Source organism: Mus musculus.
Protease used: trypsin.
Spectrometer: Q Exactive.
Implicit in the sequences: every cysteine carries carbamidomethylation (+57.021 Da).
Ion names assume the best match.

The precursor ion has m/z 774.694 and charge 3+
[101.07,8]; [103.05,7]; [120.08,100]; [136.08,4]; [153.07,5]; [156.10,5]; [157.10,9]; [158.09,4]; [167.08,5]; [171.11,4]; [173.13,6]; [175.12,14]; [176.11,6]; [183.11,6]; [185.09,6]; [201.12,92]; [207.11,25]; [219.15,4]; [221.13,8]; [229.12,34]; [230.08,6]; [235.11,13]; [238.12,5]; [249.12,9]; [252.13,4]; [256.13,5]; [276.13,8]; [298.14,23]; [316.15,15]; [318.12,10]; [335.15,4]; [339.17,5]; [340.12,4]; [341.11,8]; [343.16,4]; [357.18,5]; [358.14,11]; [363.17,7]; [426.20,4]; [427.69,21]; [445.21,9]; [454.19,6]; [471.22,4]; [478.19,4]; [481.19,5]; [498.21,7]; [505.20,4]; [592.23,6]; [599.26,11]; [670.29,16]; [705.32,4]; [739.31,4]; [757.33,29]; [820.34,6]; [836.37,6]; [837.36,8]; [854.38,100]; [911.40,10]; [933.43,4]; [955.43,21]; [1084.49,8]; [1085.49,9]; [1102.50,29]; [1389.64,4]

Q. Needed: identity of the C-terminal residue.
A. It is arginine (R).

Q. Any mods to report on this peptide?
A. None to report.

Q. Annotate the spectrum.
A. 175.12: y1 +R, 335.15: y2 +C, 498.21: y3 +Y, 599.26: y4 +T, 670.29: y5 +A, 757.33: y6 +S, 854.38: y7 +P, 427.69: y7++, 955.43: y8 +T, 1102.50: y9 +F, 1389.64: y12 +STV, 229.12: b2 +DI, 316.15: b3 +S, 705.32: b7, 820.34: b8 +D, 933.43: b9 +L, 158.09: y1-NH3, 318.12: y2-NH3, 481.19: y3-NH3, 739.31: y6-H2O, 836.37: y7-H2O, 837.36: y7-NH3, 1084.49: y9-H2O, 298.14: b3-H2O, 445.21: b4-H2O, 201.12: a2, 157.10: internal-PS-CO, 167.08: internal-PS-H2O, 185.09: internal-PS, 207.11: internal-SF-CO, 221.13: internal-FT-CO, 230.08: internal-GGD, 235.11: internal-SF, 238.12: internal-PSA-H2O, 249.12: internal-FT, 256.13: internal-PSA, 276.13: internal-FQ, 343.16: internal-GGDL, 357.18: internal-TPSA, 358.14: internal-QGGD, 363.17: internal-SFQ, 101.07: imm Q, 120.08: imm F, 136.08: imm Y, 1085.49: y9-H2O M+1

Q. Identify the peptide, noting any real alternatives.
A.
- DISFQGGDLSTVFTPSATYCR [0.99]